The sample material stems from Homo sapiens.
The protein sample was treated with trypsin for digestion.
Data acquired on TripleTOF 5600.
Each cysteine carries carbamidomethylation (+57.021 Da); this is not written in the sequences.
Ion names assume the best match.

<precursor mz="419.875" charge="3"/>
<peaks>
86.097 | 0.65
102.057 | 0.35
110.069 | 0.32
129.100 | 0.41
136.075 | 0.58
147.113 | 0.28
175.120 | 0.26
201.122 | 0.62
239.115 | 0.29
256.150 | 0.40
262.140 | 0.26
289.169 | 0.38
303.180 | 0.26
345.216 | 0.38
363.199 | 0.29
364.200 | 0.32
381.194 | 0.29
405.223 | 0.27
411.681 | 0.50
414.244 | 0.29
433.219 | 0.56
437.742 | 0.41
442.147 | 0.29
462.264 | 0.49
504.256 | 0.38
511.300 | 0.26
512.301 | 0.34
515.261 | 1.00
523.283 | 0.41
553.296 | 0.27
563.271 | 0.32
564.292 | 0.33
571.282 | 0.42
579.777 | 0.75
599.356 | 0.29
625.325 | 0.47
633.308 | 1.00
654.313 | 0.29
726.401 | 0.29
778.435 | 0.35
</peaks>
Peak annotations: 633.31 b5 | 136.08 immonium Y | 433.22 b3 | 462.26 y4 | 625.33 y5 | 504.26 b4 | 102.06 immonium E | 147.11 y1 | 405.22 a3 | 262.14 y2
Peptide matches:
  RFEAEYVTDK - 99%
Modified residues: none
Formula: C56H84N14O19
Backbone bonds with an ion: 6 of 9
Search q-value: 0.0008
Order taken from the database: R1-E3, V7-T8